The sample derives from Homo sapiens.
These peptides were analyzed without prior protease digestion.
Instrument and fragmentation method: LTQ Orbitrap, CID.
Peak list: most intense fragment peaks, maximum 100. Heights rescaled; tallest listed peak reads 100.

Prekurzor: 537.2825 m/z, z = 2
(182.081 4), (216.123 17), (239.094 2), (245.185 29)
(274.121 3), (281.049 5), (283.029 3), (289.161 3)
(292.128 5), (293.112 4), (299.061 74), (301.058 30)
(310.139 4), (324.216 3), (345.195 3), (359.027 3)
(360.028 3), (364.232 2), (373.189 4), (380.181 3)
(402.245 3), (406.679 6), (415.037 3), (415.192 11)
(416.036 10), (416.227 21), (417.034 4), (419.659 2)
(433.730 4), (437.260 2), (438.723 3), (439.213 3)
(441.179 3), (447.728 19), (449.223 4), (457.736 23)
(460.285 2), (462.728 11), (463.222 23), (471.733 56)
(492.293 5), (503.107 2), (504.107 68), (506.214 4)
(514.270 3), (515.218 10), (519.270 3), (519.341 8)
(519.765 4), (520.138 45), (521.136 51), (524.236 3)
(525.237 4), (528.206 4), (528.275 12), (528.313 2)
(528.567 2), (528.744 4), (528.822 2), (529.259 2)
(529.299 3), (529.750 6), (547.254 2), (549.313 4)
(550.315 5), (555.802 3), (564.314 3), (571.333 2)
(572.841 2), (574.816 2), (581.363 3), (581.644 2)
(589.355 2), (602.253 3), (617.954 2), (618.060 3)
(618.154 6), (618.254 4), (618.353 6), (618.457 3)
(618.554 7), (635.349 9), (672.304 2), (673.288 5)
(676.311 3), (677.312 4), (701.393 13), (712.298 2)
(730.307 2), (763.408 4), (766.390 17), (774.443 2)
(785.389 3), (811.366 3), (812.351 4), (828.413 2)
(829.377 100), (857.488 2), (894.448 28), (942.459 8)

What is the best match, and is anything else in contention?
SEDRNAGVIL (0.98)

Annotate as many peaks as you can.
- y2, 245.185
- b5-NH3++, 293.112
- b8-NH3++, 406.679
- b8++, 415.192
- b9-H2O++, 462.728
- b9-NH3++, 463.222
- b9++, 471.733
- int EDRN, 515.218
- parent-H2O++, 528.275
- b5, 602.253
- b6, 673.288
- b7-H2O, 712.298
- b7, 730.307
- b8-H2O, 811.366
- b8-NH3, 812.351
- b8, 829.377
- y8, 857.488
- b9, 942.459